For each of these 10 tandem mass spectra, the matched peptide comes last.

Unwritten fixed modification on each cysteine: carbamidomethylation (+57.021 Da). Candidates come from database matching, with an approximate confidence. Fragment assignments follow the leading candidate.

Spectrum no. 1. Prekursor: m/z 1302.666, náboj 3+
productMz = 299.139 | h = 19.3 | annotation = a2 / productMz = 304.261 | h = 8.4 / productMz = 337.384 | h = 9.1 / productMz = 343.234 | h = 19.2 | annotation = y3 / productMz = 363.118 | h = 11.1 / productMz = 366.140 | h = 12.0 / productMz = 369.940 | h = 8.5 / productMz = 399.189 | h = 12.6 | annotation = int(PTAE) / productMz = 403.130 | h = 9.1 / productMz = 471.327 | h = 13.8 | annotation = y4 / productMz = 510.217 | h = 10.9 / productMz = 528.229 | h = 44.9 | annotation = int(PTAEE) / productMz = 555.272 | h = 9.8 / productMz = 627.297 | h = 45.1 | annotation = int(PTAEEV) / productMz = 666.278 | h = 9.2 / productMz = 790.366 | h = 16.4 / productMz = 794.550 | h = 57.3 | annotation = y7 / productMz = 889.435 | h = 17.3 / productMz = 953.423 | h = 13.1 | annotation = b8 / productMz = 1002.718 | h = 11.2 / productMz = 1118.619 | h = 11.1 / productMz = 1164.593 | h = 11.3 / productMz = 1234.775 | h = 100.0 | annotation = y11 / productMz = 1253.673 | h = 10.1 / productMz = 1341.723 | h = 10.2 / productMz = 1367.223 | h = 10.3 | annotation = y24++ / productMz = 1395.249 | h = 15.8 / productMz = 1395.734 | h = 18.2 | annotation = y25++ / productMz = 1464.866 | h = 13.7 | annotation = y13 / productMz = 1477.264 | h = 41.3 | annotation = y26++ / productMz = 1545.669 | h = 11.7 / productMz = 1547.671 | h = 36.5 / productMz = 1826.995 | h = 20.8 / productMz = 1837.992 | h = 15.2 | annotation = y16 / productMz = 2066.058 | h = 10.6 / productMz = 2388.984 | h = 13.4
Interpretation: YYPTAEEVYGPEVETIVQEEDTQ[Deamidated]PLTEPIIKPVK
Match confidence: high
Could also be: none close
Elemental formula: C178H273N37O61
Bonds covered: 9 of 33

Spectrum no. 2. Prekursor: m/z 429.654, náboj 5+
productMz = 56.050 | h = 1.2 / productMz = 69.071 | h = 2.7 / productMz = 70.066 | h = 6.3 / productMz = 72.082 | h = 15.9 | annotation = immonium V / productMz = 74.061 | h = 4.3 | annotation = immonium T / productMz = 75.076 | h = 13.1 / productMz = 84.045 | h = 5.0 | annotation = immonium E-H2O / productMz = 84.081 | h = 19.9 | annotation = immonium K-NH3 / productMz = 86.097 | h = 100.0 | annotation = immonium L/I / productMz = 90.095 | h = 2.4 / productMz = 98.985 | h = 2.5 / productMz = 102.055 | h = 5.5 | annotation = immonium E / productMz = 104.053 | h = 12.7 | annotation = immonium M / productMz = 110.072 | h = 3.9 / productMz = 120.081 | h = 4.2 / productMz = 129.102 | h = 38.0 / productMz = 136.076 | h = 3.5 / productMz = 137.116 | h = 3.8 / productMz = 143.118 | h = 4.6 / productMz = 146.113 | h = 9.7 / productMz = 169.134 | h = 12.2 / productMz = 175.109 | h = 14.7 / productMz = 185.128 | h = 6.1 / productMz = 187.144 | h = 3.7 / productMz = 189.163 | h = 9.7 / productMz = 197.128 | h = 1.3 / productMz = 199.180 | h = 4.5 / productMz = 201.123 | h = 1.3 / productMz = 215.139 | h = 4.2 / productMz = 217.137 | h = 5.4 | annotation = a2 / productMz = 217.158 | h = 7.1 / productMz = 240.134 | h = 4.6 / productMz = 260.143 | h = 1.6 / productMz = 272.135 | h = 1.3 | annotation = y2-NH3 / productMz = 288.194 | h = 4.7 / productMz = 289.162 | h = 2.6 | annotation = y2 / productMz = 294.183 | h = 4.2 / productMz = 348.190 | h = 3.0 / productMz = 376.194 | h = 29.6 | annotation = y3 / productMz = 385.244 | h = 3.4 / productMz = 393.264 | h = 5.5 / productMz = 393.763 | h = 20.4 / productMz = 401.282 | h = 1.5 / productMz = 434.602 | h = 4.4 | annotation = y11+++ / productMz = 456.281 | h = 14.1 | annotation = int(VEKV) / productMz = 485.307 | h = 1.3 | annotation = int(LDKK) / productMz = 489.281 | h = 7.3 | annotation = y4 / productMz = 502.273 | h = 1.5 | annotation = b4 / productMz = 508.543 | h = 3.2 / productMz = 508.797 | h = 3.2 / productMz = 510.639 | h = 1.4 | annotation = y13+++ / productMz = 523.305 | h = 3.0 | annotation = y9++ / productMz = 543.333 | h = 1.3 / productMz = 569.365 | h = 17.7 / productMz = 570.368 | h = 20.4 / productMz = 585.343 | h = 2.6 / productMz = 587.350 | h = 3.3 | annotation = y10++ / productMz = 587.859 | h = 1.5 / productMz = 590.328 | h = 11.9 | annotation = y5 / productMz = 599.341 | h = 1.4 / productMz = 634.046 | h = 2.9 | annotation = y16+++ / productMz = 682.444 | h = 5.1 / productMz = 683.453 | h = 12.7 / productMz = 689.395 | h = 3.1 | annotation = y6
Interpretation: LMKEILDKKVEKVTISNR
Match confidence: very high
Could also be: none close
Elemental formula: C94H170N26O28S
Bonds covered: 11 of 17

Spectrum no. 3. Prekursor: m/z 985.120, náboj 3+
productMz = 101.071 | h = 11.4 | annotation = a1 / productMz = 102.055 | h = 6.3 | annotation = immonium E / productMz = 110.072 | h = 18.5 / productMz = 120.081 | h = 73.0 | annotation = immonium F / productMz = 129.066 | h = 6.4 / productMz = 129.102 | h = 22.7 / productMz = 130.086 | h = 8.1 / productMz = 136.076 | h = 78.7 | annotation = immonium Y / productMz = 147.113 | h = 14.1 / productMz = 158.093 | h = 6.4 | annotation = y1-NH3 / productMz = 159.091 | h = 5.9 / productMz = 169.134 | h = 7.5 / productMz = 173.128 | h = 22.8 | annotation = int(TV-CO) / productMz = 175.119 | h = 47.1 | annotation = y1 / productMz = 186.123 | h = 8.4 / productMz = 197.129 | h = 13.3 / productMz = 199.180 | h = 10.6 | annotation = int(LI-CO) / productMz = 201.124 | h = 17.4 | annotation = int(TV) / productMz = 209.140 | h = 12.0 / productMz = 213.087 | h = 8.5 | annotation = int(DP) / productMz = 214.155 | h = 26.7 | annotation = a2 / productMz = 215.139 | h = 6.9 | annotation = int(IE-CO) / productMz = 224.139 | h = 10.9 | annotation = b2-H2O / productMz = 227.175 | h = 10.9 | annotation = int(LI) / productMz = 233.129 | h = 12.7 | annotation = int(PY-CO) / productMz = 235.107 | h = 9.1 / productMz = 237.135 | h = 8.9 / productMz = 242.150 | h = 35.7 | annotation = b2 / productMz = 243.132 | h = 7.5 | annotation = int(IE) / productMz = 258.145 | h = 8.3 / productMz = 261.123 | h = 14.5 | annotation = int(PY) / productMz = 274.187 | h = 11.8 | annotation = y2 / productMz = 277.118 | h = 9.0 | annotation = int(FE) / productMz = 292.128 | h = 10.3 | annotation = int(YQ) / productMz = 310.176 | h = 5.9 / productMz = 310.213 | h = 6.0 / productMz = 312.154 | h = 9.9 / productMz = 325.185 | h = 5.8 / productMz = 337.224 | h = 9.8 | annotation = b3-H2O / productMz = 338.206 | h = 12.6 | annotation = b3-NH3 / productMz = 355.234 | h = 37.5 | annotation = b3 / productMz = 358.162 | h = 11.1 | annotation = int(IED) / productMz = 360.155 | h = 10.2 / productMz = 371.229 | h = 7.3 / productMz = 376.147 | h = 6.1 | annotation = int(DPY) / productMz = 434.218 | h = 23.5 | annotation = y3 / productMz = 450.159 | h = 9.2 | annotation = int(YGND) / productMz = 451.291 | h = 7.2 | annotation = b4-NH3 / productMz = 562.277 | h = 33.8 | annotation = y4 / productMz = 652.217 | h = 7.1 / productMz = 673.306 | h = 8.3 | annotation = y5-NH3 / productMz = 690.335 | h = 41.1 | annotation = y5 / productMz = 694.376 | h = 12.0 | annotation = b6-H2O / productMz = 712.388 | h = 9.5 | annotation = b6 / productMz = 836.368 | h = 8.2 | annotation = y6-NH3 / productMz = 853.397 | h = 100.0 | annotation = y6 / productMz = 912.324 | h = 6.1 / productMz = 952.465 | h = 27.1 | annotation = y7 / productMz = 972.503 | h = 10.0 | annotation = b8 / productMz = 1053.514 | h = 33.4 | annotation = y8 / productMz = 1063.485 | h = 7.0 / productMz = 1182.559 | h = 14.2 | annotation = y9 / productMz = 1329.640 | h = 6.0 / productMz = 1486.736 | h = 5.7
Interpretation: QLIIEDPYYGNDSDFETVYQQCVR via the M+1 peak
Match confidence: high
Could also be: none close
Elemental formula: C130H190N32O45S
Bonds covered: 13 of 23

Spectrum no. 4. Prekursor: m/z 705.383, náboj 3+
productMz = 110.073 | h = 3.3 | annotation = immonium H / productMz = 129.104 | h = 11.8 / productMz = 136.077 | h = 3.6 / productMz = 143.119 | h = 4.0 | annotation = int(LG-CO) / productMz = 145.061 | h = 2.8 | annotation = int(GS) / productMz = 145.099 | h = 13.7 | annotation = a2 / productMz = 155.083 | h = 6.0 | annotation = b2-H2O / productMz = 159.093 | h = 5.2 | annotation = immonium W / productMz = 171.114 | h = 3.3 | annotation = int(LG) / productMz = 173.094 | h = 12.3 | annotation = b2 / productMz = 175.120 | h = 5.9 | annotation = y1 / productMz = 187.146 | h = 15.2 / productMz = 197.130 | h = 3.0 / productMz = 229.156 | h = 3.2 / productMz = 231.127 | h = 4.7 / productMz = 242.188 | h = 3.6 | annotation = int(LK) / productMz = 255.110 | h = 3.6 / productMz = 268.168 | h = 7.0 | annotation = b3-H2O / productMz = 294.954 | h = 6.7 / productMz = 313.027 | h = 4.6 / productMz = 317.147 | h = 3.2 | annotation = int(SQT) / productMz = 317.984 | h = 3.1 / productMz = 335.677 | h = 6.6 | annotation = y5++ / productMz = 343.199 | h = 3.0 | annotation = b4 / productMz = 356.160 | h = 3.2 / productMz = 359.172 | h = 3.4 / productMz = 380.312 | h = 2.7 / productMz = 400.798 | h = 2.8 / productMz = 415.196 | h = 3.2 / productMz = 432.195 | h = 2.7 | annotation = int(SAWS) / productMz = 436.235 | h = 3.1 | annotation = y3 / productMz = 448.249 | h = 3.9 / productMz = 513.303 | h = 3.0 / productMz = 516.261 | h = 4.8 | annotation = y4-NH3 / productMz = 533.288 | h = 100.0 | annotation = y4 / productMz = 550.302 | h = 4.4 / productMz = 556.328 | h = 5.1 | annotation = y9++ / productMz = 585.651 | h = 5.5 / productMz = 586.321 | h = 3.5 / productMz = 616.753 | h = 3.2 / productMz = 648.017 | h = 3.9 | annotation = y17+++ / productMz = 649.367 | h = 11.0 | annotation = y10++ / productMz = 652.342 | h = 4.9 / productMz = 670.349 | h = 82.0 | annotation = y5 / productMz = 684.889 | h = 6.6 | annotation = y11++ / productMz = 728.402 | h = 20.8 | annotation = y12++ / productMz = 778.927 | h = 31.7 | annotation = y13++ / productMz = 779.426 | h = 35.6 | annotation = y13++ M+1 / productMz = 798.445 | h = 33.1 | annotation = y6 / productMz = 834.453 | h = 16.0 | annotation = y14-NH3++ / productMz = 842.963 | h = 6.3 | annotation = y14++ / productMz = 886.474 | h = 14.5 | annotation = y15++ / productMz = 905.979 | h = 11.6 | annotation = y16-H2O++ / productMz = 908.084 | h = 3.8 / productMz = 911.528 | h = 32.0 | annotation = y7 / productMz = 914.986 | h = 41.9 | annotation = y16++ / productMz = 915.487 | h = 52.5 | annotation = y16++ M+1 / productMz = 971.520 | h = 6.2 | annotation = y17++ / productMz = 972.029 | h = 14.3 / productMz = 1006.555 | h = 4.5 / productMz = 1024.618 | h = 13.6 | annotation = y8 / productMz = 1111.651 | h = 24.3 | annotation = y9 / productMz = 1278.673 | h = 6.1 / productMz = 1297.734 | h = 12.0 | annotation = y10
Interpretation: ATLGSQTSAWSILKHPFNR
Match confidence: very high
Could also be: none close
Elemental formula: C95H148N28O27
Bonds covered: 16 of 18

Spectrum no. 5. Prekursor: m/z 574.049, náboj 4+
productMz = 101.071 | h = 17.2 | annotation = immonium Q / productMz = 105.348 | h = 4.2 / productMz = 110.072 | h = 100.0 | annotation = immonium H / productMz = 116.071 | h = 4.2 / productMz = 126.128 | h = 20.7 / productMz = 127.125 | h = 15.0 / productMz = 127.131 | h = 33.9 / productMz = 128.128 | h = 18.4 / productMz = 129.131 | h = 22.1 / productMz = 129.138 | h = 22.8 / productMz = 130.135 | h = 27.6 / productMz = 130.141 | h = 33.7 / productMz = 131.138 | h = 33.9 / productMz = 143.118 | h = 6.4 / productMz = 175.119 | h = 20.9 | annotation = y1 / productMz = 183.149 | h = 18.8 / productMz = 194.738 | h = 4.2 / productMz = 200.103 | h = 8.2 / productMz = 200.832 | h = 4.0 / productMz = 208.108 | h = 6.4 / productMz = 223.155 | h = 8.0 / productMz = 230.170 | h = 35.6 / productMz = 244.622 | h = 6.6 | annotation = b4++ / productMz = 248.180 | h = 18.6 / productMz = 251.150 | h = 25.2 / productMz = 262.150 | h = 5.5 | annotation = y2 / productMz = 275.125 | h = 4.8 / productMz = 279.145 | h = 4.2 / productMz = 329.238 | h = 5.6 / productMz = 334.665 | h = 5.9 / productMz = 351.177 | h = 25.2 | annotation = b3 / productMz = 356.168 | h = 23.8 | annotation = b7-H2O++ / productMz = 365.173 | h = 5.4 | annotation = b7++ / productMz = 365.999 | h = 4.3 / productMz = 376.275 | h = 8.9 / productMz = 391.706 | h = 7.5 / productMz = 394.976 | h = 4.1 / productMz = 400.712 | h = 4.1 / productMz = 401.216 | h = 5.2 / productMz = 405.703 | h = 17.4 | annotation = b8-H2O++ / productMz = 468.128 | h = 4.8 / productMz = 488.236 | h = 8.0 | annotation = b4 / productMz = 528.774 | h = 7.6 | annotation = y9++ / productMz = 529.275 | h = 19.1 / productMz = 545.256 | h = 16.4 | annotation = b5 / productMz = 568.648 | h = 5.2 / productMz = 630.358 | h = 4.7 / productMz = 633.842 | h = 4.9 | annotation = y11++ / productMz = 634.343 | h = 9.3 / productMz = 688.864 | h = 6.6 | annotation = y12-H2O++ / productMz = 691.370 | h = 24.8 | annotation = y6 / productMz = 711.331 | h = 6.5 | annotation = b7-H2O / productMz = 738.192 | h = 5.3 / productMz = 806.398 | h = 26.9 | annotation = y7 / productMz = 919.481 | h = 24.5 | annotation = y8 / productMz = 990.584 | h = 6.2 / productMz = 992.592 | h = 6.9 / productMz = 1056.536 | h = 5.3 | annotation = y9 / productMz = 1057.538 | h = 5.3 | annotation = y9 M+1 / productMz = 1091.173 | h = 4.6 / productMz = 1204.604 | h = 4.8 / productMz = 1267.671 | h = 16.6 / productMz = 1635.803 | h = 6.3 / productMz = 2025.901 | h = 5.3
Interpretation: [Carbamyl]-GIHHGPSVAQPIHLDSTQLSR
Match confidence: very high
Could also be: none close
Elemental formula: C98H157N33O31
Bonds covered: 11 of 20

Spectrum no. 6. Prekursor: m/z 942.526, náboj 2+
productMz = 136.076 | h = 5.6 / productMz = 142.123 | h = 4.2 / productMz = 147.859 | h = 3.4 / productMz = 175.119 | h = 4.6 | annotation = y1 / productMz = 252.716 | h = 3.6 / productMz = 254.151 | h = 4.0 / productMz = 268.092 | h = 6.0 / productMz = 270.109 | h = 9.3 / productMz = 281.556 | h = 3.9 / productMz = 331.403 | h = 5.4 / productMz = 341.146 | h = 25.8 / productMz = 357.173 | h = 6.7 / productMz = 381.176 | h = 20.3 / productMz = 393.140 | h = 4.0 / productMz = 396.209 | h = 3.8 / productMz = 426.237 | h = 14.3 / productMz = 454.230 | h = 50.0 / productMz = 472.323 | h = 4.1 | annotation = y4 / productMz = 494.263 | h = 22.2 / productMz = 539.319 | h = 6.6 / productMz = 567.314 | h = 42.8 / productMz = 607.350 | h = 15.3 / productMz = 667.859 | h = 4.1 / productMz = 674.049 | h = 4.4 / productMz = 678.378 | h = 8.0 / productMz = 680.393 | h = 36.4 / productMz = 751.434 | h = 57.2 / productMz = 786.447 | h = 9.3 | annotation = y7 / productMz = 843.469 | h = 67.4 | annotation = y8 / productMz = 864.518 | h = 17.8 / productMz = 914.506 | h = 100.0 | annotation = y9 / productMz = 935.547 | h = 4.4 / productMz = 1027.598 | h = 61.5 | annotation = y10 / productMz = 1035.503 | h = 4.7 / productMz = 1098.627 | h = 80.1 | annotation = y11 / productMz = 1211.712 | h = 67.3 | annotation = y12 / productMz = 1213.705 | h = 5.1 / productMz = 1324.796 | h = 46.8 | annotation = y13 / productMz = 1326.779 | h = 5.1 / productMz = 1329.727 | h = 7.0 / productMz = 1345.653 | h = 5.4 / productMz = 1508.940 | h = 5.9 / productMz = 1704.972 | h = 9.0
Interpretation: [Acetyl]-M[Oxidation]ADAIILAIAGGQELLAR
Match confidence: high
Could also be: none close
Elemental formula: C82H142N22O26S
Bonds covered: 9 of 17

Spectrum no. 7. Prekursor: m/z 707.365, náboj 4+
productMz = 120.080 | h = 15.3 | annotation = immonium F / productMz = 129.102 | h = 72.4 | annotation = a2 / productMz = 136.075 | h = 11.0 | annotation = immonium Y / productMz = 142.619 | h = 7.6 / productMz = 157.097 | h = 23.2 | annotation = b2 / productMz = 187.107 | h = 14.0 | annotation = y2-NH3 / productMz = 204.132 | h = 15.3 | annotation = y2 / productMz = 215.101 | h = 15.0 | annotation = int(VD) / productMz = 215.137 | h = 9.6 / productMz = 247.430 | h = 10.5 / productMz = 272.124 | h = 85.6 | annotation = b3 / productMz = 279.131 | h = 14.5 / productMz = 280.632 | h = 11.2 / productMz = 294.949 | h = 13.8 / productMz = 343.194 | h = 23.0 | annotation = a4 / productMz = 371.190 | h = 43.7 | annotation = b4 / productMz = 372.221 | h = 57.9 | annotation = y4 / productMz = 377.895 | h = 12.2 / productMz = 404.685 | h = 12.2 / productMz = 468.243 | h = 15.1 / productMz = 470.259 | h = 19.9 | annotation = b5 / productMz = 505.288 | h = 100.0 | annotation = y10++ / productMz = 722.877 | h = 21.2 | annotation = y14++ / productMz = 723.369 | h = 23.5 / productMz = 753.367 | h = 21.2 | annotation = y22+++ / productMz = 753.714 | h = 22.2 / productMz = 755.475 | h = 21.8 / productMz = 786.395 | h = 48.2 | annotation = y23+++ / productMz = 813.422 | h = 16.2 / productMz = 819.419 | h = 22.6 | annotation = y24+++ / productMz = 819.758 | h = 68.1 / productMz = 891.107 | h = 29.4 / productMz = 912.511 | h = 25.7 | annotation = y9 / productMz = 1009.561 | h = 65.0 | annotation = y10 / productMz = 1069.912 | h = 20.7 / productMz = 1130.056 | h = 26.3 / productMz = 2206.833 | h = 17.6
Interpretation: GVDVVVGGHSNTFLYTGNPPSKEVPAGK
Match confidence: high
Could also be: none close
Elemental formula: C126H196N34O40
Bonds covered: 10 of 27

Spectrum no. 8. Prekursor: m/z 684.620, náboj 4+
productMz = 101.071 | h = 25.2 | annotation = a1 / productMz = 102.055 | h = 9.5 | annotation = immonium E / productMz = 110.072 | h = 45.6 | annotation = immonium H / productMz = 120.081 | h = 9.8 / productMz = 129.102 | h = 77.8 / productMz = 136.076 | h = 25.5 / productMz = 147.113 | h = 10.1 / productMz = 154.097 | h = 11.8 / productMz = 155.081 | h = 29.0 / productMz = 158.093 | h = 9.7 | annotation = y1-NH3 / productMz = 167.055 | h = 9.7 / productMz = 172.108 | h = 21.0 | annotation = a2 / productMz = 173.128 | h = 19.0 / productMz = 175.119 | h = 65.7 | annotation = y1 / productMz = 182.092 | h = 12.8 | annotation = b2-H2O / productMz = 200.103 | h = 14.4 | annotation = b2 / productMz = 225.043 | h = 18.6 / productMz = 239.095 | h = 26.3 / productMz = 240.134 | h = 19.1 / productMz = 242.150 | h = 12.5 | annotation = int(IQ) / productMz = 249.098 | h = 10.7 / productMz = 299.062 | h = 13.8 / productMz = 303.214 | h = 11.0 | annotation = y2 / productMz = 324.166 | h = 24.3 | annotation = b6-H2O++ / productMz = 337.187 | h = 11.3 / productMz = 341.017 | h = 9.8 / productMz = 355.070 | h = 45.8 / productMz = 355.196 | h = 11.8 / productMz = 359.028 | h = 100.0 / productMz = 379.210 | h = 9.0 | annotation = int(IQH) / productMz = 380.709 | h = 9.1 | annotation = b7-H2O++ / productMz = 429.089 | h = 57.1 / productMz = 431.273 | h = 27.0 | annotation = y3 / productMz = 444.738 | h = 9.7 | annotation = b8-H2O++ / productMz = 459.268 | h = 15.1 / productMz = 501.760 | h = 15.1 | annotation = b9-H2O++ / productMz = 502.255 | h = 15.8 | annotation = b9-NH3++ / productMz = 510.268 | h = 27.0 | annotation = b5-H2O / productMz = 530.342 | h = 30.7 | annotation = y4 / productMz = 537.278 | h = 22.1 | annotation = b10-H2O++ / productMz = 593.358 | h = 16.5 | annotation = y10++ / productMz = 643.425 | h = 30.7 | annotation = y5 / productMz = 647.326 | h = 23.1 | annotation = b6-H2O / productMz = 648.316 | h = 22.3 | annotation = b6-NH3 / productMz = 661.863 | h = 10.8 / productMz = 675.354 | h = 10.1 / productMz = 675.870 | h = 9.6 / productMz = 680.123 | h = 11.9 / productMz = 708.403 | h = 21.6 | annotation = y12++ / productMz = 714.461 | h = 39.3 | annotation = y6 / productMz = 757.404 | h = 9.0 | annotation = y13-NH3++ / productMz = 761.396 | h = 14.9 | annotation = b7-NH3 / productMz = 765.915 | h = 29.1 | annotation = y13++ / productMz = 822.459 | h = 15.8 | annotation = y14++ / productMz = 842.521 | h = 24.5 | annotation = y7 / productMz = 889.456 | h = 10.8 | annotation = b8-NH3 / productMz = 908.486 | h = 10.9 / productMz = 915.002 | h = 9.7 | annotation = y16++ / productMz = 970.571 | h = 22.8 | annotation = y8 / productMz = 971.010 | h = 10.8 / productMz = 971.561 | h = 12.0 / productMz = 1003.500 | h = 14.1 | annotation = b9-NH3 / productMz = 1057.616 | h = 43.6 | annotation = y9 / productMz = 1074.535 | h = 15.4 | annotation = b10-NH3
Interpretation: QASIQHIQNAIDTEKSQQALVQKR via the M+1 peak
Match confidence: high
Could also be: none close
Elemental formula: C115H196N38O39
Bonds covered: 15 of 23

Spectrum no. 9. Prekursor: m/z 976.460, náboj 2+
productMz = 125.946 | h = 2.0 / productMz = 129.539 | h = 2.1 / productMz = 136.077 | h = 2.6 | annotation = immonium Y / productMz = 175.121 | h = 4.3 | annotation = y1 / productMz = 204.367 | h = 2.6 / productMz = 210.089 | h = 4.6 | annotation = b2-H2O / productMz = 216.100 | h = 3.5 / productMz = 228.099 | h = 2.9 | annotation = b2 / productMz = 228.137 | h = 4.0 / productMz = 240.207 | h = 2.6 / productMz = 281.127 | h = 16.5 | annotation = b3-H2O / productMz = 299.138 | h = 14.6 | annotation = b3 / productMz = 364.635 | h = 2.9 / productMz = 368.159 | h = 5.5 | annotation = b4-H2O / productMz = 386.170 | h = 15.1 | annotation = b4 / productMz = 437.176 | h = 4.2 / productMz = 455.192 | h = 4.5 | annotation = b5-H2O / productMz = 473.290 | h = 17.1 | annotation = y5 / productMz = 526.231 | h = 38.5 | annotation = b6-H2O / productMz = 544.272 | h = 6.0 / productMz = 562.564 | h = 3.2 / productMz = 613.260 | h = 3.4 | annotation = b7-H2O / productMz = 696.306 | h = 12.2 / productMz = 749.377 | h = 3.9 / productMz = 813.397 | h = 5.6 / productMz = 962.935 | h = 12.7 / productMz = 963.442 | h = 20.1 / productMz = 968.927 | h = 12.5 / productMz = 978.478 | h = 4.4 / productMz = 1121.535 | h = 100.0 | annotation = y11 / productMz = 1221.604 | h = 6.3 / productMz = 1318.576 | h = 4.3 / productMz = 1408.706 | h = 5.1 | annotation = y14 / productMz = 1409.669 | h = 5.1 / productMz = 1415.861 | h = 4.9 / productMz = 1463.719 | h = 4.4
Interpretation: [Carbamyl]-PSASSASTVPGYSEDGGALR
Match confidence: high
Could also be: none close
Elemental formula: C80H126N24O33
Bonds covered: 7 of 19

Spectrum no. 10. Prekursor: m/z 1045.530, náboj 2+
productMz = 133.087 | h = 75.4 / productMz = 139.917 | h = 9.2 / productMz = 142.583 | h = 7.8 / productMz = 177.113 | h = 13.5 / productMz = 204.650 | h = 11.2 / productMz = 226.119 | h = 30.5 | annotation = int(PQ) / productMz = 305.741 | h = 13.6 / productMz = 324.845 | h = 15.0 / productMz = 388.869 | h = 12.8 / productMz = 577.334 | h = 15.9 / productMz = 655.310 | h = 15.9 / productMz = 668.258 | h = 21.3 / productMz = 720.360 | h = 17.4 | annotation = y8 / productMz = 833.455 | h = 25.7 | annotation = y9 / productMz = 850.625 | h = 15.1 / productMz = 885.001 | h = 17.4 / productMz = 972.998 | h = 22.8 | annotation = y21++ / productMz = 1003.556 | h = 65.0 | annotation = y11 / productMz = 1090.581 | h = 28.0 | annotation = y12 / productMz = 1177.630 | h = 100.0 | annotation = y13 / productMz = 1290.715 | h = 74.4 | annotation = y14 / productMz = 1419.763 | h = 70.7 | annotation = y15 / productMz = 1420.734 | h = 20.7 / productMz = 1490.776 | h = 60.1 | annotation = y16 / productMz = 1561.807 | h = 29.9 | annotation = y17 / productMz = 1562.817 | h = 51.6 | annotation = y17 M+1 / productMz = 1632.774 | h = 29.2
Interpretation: GSPQSAAAELSSGLLASAAASSR via the M+1 peak
Match confidence: high
Could also be: none close
Elemental formula: C85H145N27O34
Bonds covered: 10 of 22

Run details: organism=Homo sapiens. The proteins were cleaved with trypsin. The spectra were recorded with HCD fragmentation.